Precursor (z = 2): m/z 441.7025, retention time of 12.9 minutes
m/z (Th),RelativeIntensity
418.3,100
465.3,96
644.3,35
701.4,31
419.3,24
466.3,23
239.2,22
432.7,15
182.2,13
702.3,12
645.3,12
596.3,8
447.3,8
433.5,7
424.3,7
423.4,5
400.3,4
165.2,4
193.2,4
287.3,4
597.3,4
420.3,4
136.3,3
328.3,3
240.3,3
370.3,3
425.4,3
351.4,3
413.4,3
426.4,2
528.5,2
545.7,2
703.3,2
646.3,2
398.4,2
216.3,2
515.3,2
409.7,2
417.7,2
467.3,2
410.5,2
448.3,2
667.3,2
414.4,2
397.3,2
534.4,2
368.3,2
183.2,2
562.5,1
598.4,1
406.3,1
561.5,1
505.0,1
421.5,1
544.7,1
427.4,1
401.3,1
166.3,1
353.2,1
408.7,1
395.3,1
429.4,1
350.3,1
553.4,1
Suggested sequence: KSAMPEGY
Estimated confidence: confident
Modifications: none; Formula: C38H59N9O13S; Monoisotopic mass: 881.3953 Da; Precursor error: -5.5 ppm; Intensity explained: 81%; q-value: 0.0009; Protein's organism: Aequorea victoria; Measured neutral mass: 881.390 Da; Order taken from the database: K1-S2
Peak labels:
- 136.3: Imm-Y
- 182.2: y1
- 216.3: b2
- 239.2: y2
- 287.3: b3
- 400.3: b4-H2O
- 418.3: b4
- 419.3: b4+i
- 432.7: precursor-H2O²⁺
- 447.3: y4-H2O
- 448.3: y4-H2O+i
- 465.3: y4
- 466.3: y4+i
- 515.3: b5
- 596.3: y5
- 597.3: y5+i
- 644.3: b6
- 645.3: b6+i
- 701.4: b7
- 702.3: b7+i

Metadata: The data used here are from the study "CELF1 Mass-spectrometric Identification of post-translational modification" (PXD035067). Species of origin: Homo sapiens. Sample details: strain: MCF-10A; material: cells, GFP-CELF1 immunoprecipitate gel band; genotype: overexpression of GFP-tagged wild-type CELF1; extract: chymotrypsin digest. Digest: chymotrypsin. Fragment spectra were generated by CID and measured on Orbitrap Fusion Lumos. The fragment scans are low resolution (about ±0.5 m/z).